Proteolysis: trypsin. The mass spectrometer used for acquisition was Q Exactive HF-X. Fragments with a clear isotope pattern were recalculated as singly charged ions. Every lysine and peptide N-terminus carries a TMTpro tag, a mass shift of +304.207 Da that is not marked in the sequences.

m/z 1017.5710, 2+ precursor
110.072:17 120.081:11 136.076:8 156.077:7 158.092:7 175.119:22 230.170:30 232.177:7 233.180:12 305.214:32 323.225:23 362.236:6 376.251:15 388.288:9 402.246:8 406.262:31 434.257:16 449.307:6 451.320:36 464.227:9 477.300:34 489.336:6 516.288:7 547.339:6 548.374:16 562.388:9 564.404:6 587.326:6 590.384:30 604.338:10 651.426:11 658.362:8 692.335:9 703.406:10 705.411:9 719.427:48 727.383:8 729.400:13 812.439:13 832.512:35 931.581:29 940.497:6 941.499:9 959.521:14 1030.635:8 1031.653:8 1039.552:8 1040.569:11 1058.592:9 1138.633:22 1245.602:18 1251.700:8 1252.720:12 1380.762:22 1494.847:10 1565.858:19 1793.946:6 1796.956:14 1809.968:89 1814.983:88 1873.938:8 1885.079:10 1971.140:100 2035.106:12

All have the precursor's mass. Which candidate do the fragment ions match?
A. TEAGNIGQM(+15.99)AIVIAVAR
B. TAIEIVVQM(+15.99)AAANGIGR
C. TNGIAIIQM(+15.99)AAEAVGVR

The answer is B, TAIEIVVQM(+15.99)AAANGIGR.

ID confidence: firm
Peak annotations: 158.09 = y1-NH3 | 175.12 = y1 | 305.21 = whole tag | 402.25 = y4 | 406.26 = b1 | 449.31 = a2 | 477.30 = b2 | 516.29 = y5 | 562.39 = a3 | 587.33 = y6 | 590.38 = b3 | 658.36 = y7 | 719.43 = b4 | 729.40 = y8 | 812.44 = y9-CH4SO | 832.51 = b5 | 931.58 = b6 | 940.50 = y10-CH4SO | 1138.63 = y12-CH4SO | 1380.76 = y14-CH4SO